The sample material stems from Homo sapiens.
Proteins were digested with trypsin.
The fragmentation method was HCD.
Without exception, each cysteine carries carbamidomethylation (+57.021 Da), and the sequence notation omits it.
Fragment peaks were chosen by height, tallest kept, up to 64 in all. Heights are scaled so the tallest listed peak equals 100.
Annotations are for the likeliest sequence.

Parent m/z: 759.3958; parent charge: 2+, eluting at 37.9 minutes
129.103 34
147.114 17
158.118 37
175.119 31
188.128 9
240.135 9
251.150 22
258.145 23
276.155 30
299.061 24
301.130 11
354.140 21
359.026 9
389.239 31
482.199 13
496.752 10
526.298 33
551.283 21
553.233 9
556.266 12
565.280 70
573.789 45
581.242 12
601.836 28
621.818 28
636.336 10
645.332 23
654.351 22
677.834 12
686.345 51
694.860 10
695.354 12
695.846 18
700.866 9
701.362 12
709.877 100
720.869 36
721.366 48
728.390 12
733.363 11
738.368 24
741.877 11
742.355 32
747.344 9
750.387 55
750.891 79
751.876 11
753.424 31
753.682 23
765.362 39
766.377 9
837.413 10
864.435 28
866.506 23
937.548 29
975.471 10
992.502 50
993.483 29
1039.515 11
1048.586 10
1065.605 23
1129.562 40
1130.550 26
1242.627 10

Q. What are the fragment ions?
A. y12++ (709.877), precursor-NH3++ (750.891), b10++ (565.280), precursor-H2O++ (750.387), b12++ (686.345), b7 (765.362), y1-H2O (129.103), y4 (526.298), y6 (753.424), y3 (389.239), y2 (276.155), y8 (937.548), b11++ (621.818), b8 (864.435), y10++ (601.836), y2-H2O (258.145), y7 (866.506), y9 (1065.605), y5 (654.351), HL internal (251.150), SEH internal (354.140), y1 (147.114), SEHQ internal (482.199), b10-H2O++ (556.266), b12-NH3++ (677.834), b5 (581.242), y12-NH3++ (701.362), b9++ (496.752), b9-NH3 (975.471), b11 (1242.627), y9-NH3 (1048.586), y5-H2O (636.336), b7-H2O (747.344), y12-H2O++ (700.866)

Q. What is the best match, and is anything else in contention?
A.
  (+42.01)-GSEHQAIVQHLEK, probable

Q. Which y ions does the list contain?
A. y1, y2, y3, y4, y5, y6, y7, y8, y9, y10 and y12.

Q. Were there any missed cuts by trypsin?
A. Zero.